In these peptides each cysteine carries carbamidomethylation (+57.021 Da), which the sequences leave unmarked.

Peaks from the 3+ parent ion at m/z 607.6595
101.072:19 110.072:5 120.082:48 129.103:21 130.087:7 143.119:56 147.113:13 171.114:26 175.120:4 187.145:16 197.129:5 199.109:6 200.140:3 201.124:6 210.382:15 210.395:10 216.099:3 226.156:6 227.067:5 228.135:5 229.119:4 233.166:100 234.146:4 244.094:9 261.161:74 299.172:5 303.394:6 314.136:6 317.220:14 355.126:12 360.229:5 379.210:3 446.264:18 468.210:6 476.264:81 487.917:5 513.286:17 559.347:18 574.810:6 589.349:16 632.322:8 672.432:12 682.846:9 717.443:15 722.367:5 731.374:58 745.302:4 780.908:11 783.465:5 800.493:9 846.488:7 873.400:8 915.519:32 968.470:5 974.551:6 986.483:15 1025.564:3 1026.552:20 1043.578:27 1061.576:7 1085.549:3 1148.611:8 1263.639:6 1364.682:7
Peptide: FIVPTDSSQEKIPFGR
ID confidence: 99%
Chemical formula: C83H129N21O25; Theoretical neutral mass: 1819.9468 Da; Precursor error: +5.4 ppm; Bond coverage: 13 of 15; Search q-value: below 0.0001; From protein: GM01519p (Pld3, Q9VIF2); Position in protein: 411-426; Order not fixed by the main ion series: F1-I2, F14-G15
Identified fragments:
y1	175.120
y3	379.210
y4	476.264
y5	589.349
y6	717.443
y7	846.488
y8	974.551
y9	1061.576
y10	1148.611
y10(2+)	574.810
y11	1263.639
y11(2+)	632.322
y12	1364.682
y12(2+)	682.846
y13(2+)	731.374
y13(3+)	487.917
y14(2+)	780.908
b2	261.161
b3	360.229
y13-H2O(2+)	722.367
a2	233.166
internal PT-CO	171.114
internal VP	197.129
internal PT	199.109
internal SQ	216.099
internal PTD	314.136
imm Q	101.072
imm F	120.082

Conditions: Organism(s): Drosophila melanogaster. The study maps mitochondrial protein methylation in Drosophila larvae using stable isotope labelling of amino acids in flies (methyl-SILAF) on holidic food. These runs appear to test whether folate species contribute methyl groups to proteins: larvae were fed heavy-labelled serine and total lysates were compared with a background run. The proteins were cleaved with trypsin. Ion dissociation was performed by HCD.